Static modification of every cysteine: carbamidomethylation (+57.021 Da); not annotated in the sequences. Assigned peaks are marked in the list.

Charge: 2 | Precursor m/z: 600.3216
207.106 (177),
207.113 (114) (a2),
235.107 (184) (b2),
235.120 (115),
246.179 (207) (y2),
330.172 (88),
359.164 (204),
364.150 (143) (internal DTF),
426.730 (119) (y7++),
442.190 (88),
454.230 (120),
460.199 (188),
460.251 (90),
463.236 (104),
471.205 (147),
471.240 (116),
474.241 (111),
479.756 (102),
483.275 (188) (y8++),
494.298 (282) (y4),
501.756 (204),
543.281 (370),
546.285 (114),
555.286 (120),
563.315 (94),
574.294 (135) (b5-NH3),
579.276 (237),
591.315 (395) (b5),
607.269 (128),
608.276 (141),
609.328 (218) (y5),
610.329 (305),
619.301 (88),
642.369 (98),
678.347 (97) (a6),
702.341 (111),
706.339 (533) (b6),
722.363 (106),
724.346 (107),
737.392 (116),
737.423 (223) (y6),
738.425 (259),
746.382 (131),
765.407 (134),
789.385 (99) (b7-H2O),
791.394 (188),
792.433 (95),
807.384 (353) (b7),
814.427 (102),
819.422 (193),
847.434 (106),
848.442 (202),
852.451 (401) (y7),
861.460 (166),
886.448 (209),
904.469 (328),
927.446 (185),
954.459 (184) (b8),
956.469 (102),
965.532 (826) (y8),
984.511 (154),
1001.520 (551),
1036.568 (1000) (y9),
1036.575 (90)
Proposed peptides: {"YALDKDTFVK": "99%"}
PTMs: none
Elemental formula: C56H86N12O17
Calculated monoisotopic mass: 1198.6234 Da
Share of listed intensity explained: 44%
Bonds covered: 8 of 9
From protein: Non-selective voltage-gated ion channel (por1, Q9P544)
Protein positions: 224-233
Taxon: Schizosaccharomyces pombe
Observed mass: 1198.629 Da
Residues whose order the peaks leave open: V9-K10

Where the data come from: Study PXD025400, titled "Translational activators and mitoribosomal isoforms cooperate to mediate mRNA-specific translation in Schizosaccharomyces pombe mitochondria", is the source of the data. Species of origin: Schizosaccharomyces pombe 927. The sample: material: mitochondria; extract: anti-cMyc immunoprecipitate. Proteins were cut into peptides with trypsin. Measured on timsTOF Pro.